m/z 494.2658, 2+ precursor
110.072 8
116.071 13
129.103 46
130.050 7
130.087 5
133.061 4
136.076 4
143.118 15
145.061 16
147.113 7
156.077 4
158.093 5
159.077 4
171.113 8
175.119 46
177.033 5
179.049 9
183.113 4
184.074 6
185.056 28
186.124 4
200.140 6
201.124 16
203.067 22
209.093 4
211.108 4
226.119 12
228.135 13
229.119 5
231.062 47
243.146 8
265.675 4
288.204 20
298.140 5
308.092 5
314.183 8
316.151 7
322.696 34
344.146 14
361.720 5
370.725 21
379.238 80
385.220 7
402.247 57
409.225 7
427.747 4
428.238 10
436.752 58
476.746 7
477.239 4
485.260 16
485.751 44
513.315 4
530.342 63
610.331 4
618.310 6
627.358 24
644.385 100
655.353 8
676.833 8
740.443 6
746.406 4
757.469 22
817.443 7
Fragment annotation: 175.119 = y(1) +R, 288.204 = y(2) +I, 402.247 = y(3) +N, 530.342 = y(4) +K, 265.675 = y(4) 2+, 644.385 = y(5) +N, 322.696 = y(5) 2+, 757.469 = y(6) +L, 379.238 = y(6) 2+, 436.752 = y(7) 2+ +D, 231.062 = b(2) +DD, 344.146 = b(3) +L, 158.093 = y(1)-NH3, 385.220 = y(3)-NH3, 513.315 = y(4)-NH3, 627.358 = y(5)-NH3, 314.183 = y(5)-NH3 2+, 740.443 = y(6)-NH3, 370.725 = y(6)-NH3 2+, 427.747 = y(7)-H2O 2+, 428.238 = y(7)-NH3 2+, 203.067 = a(2), 316.151 = a(3), 485.260 = prec-H2O 2+, 485.751 = prec-NH3 2+, 200.140 = int LN-CO, 201.124 = int DL-CO, 228.135 = int LN, 229.119 = int DL, 243.146 = int NK
Interpretation: DDLNKNIR - 0.99
PTMs: none
Calculated mass: 986.5145 Da
Precursor mass error: +2.6 ppm
Share of listed intensity explained: 73%
Bond coverage: 7 of 7
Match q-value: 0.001
Protein match: Estradiol 17 beta-dehydrogenase 5 (Akr1c6, P70694)
Neutral mass: 986.517 Da
Order not shown by the fragments: none

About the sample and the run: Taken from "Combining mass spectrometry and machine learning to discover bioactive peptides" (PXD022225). Material from Mus musculus was analysed. Peptidome map of seven metabolically active mouse tissues (liver, muscle, ileum, brain, pancreas, epididymal and subcutaneous fat) from four diabetes-research mouse groups: leptin receptor-deficient db/db versus db/+ on C57BL/KS, and C57BL/6J on low-fat versus high-fat diet, with 12 animals per group. The data were used to train a machine learning model that ranks candidate bioactive peptides, some of which were then tested for function. Sample conditions: material: liver; strain: C57BL/KS; genotype: Lepr db/+; health: lean control; time: age 15 weeks. Protease digestion: not performed. Fragmentation type: HCD.